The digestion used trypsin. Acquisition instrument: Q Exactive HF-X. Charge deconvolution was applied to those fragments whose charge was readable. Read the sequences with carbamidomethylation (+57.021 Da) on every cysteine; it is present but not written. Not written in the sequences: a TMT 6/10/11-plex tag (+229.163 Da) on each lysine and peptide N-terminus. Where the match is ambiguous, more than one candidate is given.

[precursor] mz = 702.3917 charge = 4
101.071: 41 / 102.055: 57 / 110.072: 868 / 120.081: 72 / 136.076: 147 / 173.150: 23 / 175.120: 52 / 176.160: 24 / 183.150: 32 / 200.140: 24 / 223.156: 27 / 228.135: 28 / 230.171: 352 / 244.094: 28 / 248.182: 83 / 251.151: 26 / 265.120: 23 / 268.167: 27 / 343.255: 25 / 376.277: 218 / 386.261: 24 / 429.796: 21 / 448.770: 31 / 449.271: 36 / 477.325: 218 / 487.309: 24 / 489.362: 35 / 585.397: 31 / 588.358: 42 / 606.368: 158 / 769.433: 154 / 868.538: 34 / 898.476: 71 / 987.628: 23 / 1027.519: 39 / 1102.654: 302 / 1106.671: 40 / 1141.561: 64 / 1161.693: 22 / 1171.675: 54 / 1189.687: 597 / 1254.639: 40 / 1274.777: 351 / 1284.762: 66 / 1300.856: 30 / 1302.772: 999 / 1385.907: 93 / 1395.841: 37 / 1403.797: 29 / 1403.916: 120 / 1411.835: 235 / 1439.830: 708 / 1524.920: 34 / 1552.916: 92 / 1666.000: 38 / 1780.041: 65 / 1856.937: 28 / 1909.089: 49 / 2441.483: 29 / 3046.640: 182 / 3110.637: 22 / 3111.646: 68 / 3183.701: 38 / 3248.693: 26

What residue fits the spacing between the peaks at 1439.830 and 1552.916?
The peaks are 113.086 apart, matching leucine or isoleucine (L/I) with residue mass 113.084.

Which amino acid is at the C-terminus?
Residue: lysine (K).

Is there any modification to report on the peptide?
No, none.

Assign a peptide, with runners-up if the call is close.
LSAKEDSIHILNEEYETK (99%)

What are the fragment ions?
102.055 is imm(E), 110.072 is imm(H), 136.076 is imm(Y), 200.140 is internal LN-CO, 223.156 is internal IH-CO, 228.135 is internal LN, 230.171 is tag ion, 244.094 is internal NE, 251.151 is internal IH, 343.255 is b1, 376.277 is y1, 429.796 is b4++, 477.325 is y2, 487.309 is internal KE, 588.358 is y3-H2O, 606.368 is y3, 769.433 is y4, 898.476 is y5, 987.628 is b5, 1027.519 is y6, 1102.654 is b6, 1141.561 is y7, 1161.693 is a7, 1171.675 is b7-H2O, 1189.687 is b7, 1254.639 is y8, 1274.777 is a8, 1284.762 is b8-H2O, 1302.772 is b8, 1411.835 is a9, 1439.830 is b9, 1524.920 is a10, 1552.916 is b10, 1666.000 is b11, 1780.041 is b12, 1909.089 is b13

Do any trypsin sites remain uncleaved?
1 altogether: after K4.

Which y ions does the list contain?
y1, y2, y3, y4, y5, y6, y7 and y8.

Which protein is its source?
Golgin subfamily A member 4 (GOLGA4, Q13439), residues 931 to 948.